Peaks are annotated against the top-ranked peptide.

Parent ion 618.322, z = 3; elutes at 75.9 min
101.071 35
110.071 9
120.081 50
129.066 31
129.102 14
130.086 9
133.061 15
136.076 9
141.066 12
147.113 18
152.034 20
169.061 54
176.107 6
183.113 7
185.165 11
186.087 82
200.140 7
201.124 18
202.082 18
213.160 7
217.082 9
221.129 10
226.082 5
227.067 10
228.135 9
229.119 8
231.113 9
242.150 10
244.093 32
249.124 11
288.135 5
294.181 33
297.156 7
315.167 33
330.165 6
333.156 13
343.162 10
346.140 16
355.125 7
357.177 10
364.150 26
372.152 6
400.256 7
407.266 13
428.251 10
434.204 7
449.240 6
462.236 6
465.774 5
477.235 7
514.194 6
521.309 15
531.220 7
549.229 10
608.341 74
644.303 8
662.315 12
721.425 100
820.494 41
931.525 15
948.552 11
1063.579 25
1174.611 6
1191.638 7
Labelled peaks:
y1 +K: 147.113
y2 +F: 294.181
y3 +L: 407.266
y4 +N: 521.309
y5 +S: 608.341
y6 +I: 721.425
y7 +V: 820.494
y8 +Q: 948.552
y9 +D: 1063.579
y10 +Q: 1191.638
b2 +GQ: 186.087
b3 +F: 333.156
b4 +T: 434.204
b5 +D: 549.229
b6 +L: 662.315
y1-H2O: 129.102
y1-NH3: 130.086
y8-NH3: 931.525
y8-H2O²⁺: 465.774
y10-NH3: 1174.611
b2-NH3: 169.061
b5-H2O: 531.220
b6-H2O: 644.303
IS-H2O internal: 183.113
VI-CO internal: 185.165
QV-CO internal: 200.140
IS internal: 201.124
SN internal: 202.082
VI internal: 213.160
TD internal: 217.082
FT-CO internal: 221.129
QV internal: 228.135
DL internal: 229.119
FT-H2O internal: 231.113
LQ internal: 242.150
QD internal: 244.093
FT internal: 249.124
ISN-H2O internal: 297.156
ISN internal: 315.167
TDL internal: 330.165
DQV internal: 343.162
FTD-H2O internal: 346.140
DLQ internal: 357.177
FTD internal: 364.150
QDQ internal: 372.152
QVIS internal: 428.251
SNLF internal: 462.236
FTDL internal: 477.235
Imm-Q: 101.071
Imm-F: 120.081
Interpretation: GQFTDLQDQVISNLFK
Certainty: near certain
Calculated monoisotopic mass: 1851.9367 Da; Bond coverage: 14 of 15; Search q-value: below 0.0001; Neutral mass: 1851.944 Da

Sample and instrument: Proteins were cut into peptides with trypsin. MS2 fragmentation method: HCD.